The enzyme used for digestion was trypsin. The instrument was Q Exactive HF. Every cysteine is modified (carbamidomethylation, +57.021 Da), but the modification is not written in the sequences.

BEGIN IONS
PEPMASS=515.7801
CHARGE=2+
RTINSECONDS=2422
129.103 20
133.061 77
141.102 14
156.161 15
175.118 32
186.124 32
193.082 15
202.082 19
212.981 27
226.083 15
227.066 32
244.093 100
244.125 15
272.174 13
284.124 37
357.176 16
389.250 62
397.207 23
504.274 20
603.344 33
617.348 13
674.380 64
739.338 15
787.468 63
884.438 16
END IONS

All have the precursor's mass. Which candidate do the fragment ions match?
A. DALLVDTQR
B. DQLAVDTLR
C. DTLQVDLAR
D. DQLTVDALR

DQLAVDTLR, candidate B. Matched b and y fragment ions: 1 for A, 8 for B, 1 for C and 5 for D.

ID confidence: confident, 99%
Interpreted peaks: 175.118 y1 | 226.083 b2-H2O | 227.066 b2-NH3 | 244.093 b2 | 244.125 y4-NH3++ | 357.176 b3 | 389.250 y3 | 504.274 y4 | 603.344 y5 | 674.380 y6 | 787.468 y7